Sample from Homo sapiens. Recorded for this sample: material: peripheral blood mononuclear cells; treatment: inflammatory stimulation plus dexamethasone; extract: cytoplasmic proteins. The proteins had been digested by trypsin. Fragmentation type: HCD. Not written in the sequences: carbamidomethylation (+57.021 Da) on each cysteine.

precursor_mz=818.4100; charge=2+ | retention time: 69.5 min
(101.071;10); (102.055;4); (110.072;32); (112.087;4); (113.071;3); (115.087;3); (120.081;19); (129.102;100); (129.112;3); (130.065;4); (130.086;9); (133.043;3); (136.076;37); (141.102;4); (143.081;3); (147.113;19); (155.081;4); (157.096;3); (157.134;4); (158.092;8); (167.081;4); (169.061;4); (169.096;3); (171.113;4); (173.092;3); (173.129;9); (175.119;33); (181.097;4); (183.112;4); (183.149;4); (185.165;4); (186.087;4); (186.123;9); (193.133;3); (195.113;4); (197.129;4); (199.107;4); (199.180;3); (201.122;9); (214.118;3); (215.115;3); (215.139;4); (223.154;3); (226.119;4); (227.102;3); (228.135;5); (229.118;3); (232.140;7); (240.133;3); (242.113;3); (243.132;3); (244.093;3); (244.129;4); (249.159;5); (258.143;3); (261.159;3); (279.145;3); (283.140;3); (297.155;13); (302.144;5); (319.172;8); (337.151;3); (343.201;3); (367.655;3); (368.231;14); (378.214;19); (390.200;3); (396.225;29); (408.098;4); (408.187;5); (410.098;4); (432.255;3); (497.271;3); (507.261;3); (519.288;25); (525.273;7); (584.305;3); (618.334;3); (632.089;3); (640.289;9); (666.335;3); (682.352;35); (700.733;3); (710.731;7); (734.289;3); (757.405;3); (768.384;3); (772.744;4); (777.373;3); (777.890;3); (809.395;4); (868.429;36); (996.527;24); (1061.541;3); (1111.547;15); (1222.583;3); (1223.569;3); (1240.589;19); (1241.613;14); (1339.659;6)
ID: [Gln->pyro-Glu]-QGKVEDKWYSLSGR, secure
Explained intensity: 53%; Bond coverage: 12 of 13; From protein: Toll-interacting protein (TOLLIP, Q9H0E2); Organism: Homo sapiens; Neutral mass: 1634.805 Da; Order not fixed by the main ion series: Q1-G2
Peaks accounted for: imm Q = 101.071, imm E = 102.055, imm R-17 = 112.087, imm R = 129.112, imm Y = 136.076, y1-17 = 158.092, b2 = 169.061, internal-SL-28 = 173.129, y1 = 175.119, internal-SL-18 = 183.112, internal-GK = 186.123, internal-SL = 201.122, y2-17 = 215.115, internal-VE = 229.118, y2 = 232.140, internal-LSG-18 = 240.133, internal-DK = 244.129, internal-LSG = 258.143, b3-18 = 279.145, b3 = 297.155, y3-17 = 302.144, y3 = 319.172, a4 = 368.231, b4-18 = 378.214, b4 = 396.225, y4 = 432.255, b5-18 = 507.261, y5 = 519.288, b6 = 640.289, y6 = 682.352, b7 = 768.384, precursor-18^2 = 809.395, y7 = 868.429, y8 = 996.527, y9 = 1111.547, y10-18 = 1222.583, y10-17 = 1223.569, y10 = 1240.589, y11 = 1339.659